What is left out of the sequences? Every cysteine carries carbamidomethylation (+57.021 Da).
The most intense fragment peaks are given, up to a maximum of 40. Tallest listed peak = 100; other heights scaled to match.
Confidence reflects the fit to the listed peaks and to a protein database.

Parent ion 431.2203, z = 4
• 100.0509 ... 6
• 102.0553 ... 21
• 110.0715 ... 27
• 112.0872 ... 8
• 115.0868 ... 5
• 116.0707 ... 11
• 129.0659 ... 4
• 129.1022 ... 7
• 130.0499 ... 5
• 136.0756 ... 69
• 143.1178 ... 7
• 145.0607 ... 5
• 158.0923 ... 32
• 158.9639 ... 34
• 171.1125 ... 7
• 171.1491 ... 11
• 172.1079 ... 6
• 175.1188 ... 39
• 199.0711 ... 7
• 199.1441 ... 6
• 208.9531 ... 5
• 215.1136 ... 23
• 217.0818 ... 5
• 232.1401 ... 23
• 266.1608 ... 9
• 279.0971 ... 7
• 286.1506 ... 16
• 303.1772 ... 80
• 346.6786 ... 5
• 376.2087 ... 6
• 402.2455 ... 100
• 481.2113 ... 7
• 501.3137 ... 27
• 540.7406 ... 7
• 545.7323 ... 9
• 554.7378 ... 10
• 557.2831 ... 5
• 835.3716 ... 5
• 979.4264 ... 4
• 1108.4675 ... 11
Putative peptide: HKQYYDGSEIVVAGR (near certain)
Modifications: none | Calculated mass: 1720.8533 Da | Precursor error: -0.7 ppm | Cleavages seen: 10 of 14 | Source protein: Inter-alpha-trypsin inhibitor heavy chain H1 (Itih1, Q61702) | Neutral mass: 1720.852 Da
Matched peaks:
• 100.0509 ... 6 ?
• 102.0553 ... 21 imm E
• 110.0715 ... 27 imm H
• 112.0872 ... 8 imm R-17
• 115.0868 ... 5 ?
• 116.0707 ... 11 ?
• 129.0659 ... 4 int AG
• 129.1022 ... 7 ?
• 130.0499 ... 5 ?
• 136.0756 ... 69 imm Y
• 143.1178 ... 7 int VA-28
• 145.0607 ... 5 int GS
• 158.0923 ... 32 y1-17
• 158.9639 ... 34 ?
• 171.1125 ... 7 int VA
• 171.1491 ... 11 int VV-28
• 172.1079 ... 6 ?
• 175.1188 ... 39 y1
• 199.0711 ... 7 int SE-18
• 199.1441 ... 6 int VV
• 208.9531 ... 5 ?
• 215.1136 ... 23 y2-17
• 217.0818 ... 5 int SE
• 232.1401 ... 23 y2
• 266.1608 ... 9 b2
• 279.0971 ... 7 int YD
• 286.1506 ... 16 y3-17
• 303.1772 ... 80 y3
• 346.6786 ... 5 ?
• 376.2087 ... 6 b3-18
• 402.2455 ... 100 y4
• 481.2113 ... 7 b8-18^2
• 501.3137 ... 27 y5
• 540.7406 ... 7 ?
• 545.7323 ... 9 b9-18^2
• 554.7378 ... 10 b9^2
• 557.2831 ... 5 b4
• 835.3716 ... 5 b6
• 979.4264 ... 4 b8
• 1108.4675 ... 11 b9

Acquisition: Origin (species): Mus musculus. The study used heparin affinity proteomics to identify heparin-binding proteins in pancreas and plasma of normal mice and mice with caerulein-induced acute pancreatitis. This dataset covers the heparin-bound fraction of plasma from normal mice and mice with acute pancreatitis. Sample conditions: strain: CD1; material: plasma; extract: heparin-bound fraction; health: normal pancreas. The peptides result from digestion with trypsin. Instrument of acquisition: Q Exactive.